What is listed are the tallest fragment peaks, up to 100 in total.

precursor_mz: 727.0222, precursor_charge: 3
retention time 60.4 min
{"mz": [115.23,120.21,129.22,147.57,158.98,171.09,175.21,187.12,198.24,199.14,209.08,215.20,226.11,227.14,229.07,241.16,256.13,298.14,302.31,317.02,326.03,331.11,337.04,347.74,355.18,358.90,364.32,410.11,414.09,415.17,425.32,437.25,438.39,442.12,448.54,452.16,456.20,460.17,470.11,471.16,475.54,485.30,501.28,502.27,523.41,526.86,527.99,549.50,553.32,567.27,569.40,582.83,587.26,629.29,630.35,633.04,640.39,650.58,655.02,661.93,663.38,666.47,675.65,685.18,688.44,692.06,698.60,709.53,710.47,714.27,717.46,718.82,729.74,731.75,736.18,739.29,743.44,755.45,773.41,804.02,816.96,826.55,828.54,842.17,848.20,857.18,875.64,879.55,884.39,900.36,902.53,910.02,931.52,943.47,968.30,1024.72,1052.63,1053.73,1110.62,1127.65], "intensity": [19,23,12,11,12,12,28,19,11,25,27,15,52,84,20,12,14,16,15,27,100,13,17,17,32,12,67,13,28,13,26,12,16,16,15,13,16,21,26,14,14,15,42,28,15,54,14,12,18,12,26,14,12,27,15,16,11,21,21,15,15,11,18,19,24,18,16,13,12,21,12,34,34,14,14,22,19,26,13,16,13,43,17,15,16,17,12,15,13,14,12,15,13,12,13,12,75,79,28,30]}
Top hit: GESVDGEVEPQPEVPEGGLVR
P(correct): 90%
PTMs: none
Molecular formula: C92H147N25O36
Matched intensity: 19%
Protein: HPr family phosphocarrier protein (BK022_20450, A0A1S1P253)
Protein positions: 2-22
Species: Methylorubrum extorquens
Precursor neutral mass: 2178.045 Da
Peak assignments: 1052.63 = y10 | 364.32 = y7++ | 526.86 = y10++ | 826.55 = y8 | 501.28 = y5 | 355.18 = b4-H2O | 175.21 = y1 | 187.12 = b2 | 256.13 = b3-H2O | 773.41 = b8 | 884.39 = b9-H2O | 902.53 = b9

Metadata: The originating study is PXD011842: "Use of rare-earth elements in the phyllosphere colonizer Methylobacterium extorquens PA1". Organism: Methylorubrum extorquens PA1. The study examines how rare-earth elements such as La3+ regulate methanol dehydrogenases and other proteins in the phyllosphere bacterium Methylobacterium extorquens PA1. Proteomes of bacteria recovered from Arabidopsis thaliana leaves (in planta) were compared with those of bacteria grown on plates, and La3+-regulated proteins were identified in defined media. Conditions of this sample: strain: PA1; material: bacterial cells. Protein digestion was performed with trypsin. Acquisition: HCD on Orbitrap Fusion. Fragments were measured at unit resolution, so match them within 0.5 m/z.